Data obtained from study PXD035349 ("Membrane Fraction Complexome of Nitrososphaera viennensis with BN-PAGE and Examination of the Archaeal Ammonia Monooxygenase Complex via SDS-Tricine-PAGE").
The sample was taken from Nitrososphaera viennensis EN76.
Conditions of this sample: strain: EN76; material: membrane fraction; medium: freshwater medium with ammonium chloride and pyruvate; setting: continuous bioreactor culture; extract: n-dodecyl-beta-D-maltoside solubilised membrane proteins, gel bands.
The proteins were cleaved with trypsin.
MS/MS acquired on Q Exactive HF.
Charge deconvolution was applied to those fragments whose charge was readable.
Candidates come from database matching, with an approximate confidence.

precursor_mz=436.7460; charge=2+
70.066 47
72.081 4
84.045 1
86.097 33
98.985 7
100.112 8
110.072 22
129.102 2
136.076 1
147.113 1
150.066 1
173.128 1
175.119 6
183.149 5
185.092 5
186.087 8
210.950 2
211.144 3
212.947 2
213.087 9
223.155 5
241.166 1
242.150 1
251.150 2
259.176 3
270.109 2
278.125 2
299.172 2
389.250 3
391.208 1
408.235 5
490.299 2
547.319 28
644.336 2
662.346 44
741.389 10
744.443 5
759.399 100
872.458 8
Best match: LPDGTTLR
Assignment confidence: near certain, 99%
Modified residues: none
Elemental formula: C37H65N11O13
Mass error: +1.3 ppm
Neutral mass: 871.477 Da
Assigned peaks:
70.066 47 imm P
72.081 4 ?
84.045 1 ?
86.097 33 imm L/I
98.985 7 ?
100.112 8 ?
110.072 22 ?
129.102 2 ?
136.076 1 ?
147.113 1 ?
150.066 1 ?
173.128 1 ?
175.119 6 y1
183.149 5 a2
185.092 5 internal PD-CO
186.087 8 ?
210.950 2 ?
211.144 3 b2
212.947 2 ?
213.087 9 internal PD
223.155 5 ?
241.166 1 ?
242.150 1 ?
251.150 2 ?
259.176 3 ?
270.109 2 internal PDG
278.125 2 ?
299.172 2 ?
389.250 3 y3
391.208 1 ?
408.235 5 ?
490.299 2 y4
547.319 28 y5
644.336 2 y6-H2O
662.346 44 y6
741.389 10 y7-H2O
744.443 5 ?
759.399 100 y7
872.458 8 ?